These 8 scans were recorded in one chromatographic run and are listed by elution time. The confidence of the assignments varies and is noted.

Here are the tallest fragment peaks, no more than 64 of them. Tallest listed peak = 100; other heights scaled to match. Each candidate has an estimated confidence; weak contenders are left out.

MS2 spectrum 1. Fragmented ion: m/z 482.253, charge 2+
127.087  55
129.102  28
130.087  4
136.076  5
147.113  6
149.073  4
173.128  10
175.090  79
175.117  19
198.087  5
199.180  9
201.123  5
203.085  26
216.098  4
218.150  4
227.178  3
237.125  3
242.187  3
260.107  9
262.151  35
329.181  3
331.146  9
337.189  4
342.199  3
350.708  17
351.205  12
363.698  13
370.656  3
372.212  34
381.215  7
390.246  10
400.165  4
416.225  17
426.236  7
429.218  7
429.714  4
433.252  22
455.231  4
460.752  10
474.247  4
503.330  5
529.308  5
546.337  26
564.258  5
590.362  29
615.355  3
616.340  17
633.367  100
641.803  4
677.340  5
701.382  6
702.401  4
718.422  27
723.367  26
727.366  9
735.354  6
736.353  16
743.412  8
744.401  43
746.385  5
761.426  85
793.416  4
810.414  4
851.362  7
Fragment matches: 175.117 is y1, 262.151 is y2, 433.252 is y3, 546.337 is y4, 633.367 is y5, 761.426 is y6, 381.215 is y6(2+), 203.085 is b2, 331.146 is b3, 416.225 is y3-NH3, 529.308 is y4-NH3, 615.355 is y5-H2O, 616.340 is y5-NH3, 743.412 is y6-H2O, 744.401 is y6-NH3, 372.212 is y6-H2O(2+), 400.165 is b4-H2O, 175.090 is a2, 173.128 is internal SL-CO, 198.087 is internal QS-H2O, 201.123 is internal SL, 216.098 is internal QS, 260.107 is internal MQ, 329.181 is internal QSL
Possible identities: {"AMQSLK[+43.0058]SR": 0.90}
Theoretical neutral mass: 962.4967 Da
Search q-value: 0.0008
Residues the ladder does not order: A1-M2

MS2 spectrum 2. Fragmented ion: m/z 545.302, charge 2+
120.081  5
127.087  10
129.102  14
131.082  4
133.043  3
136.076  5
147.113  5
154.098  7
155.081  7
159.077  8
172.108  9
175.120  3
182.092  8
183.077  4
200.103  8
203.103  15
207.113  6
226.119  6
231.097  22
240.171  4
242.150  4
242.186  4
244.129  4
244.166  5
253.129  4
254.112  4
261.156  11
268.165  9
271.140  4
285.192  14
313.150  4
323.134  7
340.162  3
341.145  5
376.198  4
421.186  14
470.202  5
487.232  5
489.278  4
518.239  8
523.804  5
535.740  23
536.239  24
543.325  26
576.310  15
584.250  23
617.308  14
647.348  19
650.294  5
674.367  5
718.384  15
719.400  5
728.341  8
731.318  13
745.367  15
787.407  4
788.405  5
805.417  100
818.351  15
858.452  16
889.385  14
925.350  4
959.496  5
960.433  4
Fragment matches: 175.120 is y1, 376.198 is y3, 489.278 is y4, 576.310 is y5, 647.348 is y6, 718.384 is y7, 805.417 is y8, 285.192 is b2, 787.407 is y8-H2O, 959.496 is y9-NH3, 268.165 is b2-NH3
Possible identities: {"LK[+43.0058]SAASLNSR": 0.85, "other": 0.15}
Theoretical neutral mass: 1088.5938 Da
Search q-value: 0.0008
Residues the ladder does not order: L1-K2, N8-S9

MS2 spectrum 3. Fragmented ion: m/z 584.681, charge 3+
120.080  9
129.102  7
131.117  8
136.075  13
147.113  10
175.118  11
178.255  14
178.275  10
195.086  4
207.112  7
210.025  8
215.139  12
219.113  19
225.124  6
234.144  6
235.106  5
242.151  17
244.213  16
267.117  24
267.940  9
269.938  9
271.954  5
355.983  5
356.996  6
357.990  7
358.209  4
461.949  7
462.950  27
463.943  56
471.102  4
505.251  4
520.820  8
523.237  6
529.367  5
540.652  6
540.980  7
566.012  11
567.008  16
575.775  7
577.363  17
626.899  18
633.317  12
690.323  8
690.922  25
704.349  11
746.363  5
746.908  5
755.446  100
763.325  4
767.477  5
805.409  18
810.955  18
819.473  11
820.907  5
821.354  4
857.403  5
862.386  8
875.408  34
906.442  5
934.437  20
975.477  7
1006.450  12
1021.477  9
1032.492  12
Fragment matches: 175.118 is y1, 520.820 is y9(2+), 577.363 is y10(2+), 626.899 is y11(2+), 690.922 is y12(2+), 755.446 is y13(2+), 819.473 is y14(2+), 242.151 is b2, 810.955 is y14-NH3(2+), 225.124 is b2-NH3
Possible identities: {"LQEQVLSRPAVVQKR via the M+1 peak": 0.99}
Theoretical neutral mass: 1750.0214 Da
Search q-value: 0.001
Residues the ladder does not order: S7-K14

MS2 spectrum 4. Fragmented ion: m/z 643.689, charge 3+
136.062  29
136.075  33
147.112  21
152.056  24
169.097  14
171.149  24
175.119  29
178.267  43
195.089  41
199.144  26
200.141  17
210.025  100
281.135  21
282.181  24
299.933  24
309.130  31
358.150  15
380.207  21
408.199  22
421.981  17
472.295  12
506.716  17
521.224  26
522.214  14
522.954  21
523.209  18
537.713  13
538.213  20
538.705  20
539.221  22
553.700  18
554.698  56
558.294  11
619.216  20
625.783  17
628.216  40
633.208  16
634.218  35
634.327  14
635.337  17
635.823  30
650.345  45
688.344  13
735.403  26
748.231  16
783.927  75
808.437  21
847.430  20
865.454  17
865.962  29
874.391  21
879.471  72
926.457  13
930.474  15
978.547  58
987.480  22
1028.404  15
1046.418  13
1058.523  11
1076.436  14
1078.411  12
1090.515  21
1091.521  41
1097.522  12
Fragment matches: 175.119 is y1, 978.547 is y8, 650.345 is y11(2+), 735.403 is y13(2+), 783.927 is y14(2+), 522.954 is y14(3+), 865.454 is y15(2+), 199.144 is b2, 171.149 is a2, 136.075 is immonium Y, 865.962 is y15(2+) isotope
Possible identities: {"VVYPGLPSHPQHELAKR via the M+1 peak": 0.90}
Theoretical neutral mass: 1927.0428 Da
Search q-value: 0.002
Residues the ladder does not order: G5-L6, P7-H9, P10-K16

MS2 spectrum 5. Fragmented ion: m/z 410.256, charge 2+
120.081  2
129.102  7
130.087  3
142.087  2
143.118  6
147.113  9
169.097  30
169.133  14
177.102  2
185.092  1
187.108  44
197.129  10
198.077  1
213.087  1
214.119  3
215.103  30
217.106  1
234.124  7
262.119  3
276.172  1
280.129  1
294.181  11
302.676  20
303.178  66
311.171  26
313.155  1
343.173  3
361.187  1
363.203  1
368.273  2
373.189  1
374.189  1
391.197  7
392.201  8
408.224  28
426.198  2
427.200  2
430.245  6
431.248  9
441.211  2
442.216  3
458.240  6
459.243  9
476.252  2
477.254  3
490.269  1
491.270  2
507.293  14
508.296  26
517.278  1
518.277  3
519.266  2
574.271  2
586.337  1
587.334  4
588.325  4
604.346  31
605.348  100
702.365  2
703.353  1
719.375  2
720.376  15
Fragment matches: nothing assigned
Possible identities: no peptide assigned

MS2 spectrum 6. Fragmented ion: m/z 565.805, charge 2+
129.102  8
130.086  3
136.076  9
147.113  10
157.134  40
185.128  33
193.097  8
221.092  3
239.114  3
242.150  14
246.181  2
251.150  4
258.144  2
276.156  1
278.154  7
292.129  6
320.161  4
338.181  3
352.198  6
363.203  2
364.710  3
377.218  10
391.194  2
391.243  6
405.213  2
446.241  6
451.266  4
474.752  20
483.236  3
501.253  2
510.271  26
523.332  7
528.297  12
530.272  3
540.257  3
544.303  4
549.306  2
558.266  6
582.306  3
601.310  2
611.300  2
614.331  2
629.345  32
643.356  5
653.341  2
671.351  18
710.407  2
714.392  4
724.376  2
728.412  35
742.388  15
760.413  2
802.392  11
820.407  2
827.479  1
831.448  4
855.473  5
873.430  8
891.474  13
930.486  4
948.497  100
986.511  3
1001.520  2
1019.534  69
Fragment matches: 147.113 is y1, 276.156 is y2, 760.413 is y6, 831.448 is y7, 855.473 is b8, 129.102 is y1-H2O, 130.086 is y1-NH3, 258.144 is y2-H2O, 614.331 is y5-NH3, 724.376 is b7-H2O
Possible identities: {"[+43.0058]-GAKAEEILEK": 0.30, "GAK[+43.0058]AEEILEK": 0.05, "other": 0.65}
Localization is not certain.

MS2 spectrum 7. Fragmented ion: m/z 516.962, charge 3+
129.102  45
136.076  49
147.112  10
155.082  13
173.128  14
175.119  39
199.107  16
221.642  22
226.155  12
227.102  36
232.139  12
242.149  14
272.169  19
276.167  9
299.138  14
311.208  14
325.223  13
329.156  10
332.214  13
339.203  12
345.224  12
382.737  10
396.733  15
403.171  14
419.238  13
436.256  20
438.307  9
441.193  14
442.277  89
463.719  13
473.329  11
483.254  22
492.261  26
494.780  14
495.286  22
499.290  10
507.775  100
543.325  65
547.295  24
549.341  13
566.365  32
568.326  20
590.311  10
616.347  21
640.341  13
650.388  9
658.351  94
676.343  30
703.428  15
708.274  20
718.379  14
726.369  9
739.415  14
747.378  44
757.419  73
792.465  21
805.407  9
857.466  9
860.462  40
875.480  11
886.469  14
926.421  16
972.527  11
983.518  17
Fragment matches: 175.119 is y1, 232.139 is y2, 345.224 is y3, 442.277 is y4, 221.642 is y4(2+), 543.325 is y5, 272.169 is y5(2+), 658.351 is y6, 757.419 is y7, 886.469 is y8, 983.518 is y9, 492.261 is y9(2+), 226.155 is b2, 325.223 is b3, 438.307 is b4, 566.365 is b5, 332.214 is b6(2+), 792.465 is b7, 396.733 is b7(2+), 640.341 is y6-H2O, 739.415 is y7-H2O, 483.254 is y9-H2O(2+), 549.341 is b5-NH3, 494.780 is b9-H2O(2+), 199.107 is internal TP, 227.102 is internal PE, 242.149 is internal IQ, 339.203 is internal IQP
Possible identities: {"PKVIQPEVDTPLGR": 0.99}
Theoretical neutral mass: 1547.8671 Da
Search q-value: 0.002
Residues the ladder does not order: P1-K2

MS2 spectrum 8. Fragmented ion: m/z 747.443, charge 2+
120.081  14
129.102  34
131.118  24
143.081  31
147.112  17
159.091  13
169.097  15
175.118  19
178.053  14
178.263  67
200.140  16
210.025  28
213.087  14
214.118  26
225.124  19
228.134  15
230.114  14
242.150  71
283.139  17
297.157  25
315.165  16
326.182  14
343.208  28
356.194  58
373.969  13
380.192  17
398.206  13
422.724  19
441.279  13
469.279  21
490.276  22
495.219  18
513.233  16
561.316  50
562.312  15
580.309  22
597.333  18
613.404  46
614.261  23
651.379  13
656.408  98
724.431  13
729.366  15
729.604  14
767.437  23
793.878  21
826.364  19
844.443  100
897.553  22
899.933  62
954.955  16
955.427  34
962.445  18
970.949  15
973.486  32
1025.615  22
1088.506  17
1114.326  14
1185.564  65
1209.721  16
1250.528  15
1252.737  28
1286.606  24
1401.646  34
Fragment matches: 656.408 is y6, 897.553 is y8, 1025.615 is y9, 1252.737 is y11, 242.150 is b2, 356.194 is b3, 469.279 is b4, 597.333 is b5, 767.437 is y7-NH3, 225.124 is b2-NH3, 580.309 is b5-NH3, 441.279 is a4, 283.139 is internal QPG
Possible identities: {"LQNLQLQPGKAK[+43.0058]L": 0.20, "LQNLQLQPGK[+43.0058]AKL": 0.20, "other": 0.60}
Localization is not certain.

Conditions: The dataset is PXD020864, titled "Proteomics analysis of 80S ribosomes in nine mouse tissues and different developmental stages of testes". Sample species: Mus musculus. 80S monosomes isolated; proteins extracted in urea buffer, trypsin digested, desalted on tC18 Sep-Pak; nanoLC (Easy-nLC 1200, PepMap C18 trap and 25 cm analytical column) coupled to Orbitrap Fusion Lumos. Protease for the digest: trypsin. Instrument = Orbitrap Fusion Lumos; fragmentation = HCD.